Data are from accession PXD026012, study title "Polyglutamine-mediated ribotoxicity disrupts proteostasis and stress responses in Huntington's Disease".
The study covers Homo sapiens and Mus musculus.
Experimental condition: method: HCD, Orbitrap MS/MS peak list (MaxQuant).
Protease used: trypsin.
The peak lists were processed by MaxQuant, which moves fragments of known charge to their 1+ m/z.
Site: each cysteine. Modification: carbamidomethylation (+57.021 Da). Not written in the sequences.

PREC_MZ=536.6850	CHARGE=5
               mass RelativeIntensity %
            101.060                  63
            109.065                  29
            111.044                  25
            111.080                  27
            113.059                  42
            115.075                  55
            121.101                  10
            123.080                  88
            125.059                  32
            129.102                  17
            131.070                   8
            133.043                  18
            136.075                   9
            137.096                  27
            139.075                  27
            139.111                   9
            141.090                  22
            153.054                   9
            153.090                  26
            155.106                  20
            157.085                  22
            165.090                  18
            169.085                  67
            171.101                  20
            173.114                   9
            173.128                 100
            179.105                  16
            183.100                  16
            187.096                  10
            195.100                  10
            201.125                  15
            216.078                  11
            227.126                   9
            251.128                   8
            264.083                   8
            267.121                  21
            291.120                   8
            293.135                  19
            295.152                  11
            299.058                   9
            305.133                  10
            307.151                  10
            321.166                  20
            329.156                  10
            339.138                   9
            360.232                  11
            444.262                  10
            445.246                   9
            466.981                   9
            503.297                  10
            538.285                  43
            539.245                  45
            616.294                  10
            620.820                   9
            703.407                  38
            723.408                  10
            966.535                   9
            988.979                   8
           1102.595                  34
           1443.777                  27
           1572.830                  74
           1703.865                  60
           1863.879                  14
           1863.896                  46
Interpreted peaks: y3 = 360.232, y6 = 723.408, y9 = 1102.595, y12 = 1443.777, y13 = 1572.830, y14 = 1703.865, y15 = 1863.896, y16^2 = 988.979, b2 = 201.125, b7 = 703.407, a2 = 173.128, imm(C(cam)) = 133.043, imm(Y) = 136.075
Top candidate: SLGKFGIICMEDLIHEIYTVGKR
Certainty: good
Modified residues: only the fixed ones | Calculated mass: 2678.3924 Da | Precursor error: -1.4 ppm | Explained intensity: 30% | Organism: Mus musculus | Precursor neutral mass: 2678.389 Da